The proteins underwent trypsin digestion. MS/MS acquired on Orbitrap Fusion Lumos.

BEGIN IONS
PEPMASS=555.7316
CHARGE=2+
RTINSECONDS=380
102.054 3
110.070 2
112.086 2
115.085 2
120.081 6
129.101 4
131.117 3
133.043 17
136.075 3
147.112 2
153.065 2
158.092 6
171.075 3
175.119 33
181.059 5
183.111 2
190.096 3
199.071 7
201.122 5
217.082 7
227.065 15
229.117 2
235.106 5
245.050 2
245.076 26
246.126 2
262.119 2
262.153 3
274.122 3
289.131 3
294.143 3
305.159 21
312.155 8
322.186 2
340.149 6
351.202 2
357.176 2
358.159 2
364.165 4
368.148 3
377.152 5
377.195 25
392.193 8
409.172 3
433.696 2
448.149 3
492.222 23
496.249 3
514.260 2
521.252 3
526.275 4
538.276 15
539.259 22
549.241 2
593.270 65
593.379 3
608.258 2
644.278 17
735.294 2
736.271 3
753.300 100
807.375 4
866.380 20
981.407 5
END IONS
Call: EDIC[+57.0215]TDAMR
Conf.: 0.99
Modifications: carbamidomethylation on C4 | Molecular formula: C42H71N13O18S2 | Backbone bonds with an ion: 7 of 8 | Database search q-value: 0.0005 | Observed mass: 1109.449 Da
Assignments:
m/z 753.300: y6
m/z 593.270: y5
m/z 175.119: y1
m/z 245.076: b2
m/z 377.195: y3
m/z 492.222: y4
m/z 866.380: y7
m/z 133.043: imm. C(cam)
m/z 227.065: b2-H2O
m/z 217.082: a2
m/z 158.092: y1-NH3
m/z 340.149: b3-H2O
m/z 981.407: y8
m/z 201.122: internal DI-CO
m/z 377.152: y6^2
m/z 102.054: a1
m/z 736.271: y6-NH3
m/z 274.122: internal IC[+57.0215]
m/z 368.148: y6-H2O^2
m/z 448.149: internal C[+57.0215]TDA
m/z 289.131: y2-NH3
m/z 358.159: b3
m/z 735.294: y6-H2O
m/z 112.086: imm. R-NH3
m/z 246.126: internal IC[+57.0215]-CO
m/z 433.696: y7^2
m/z 229.117: internal DI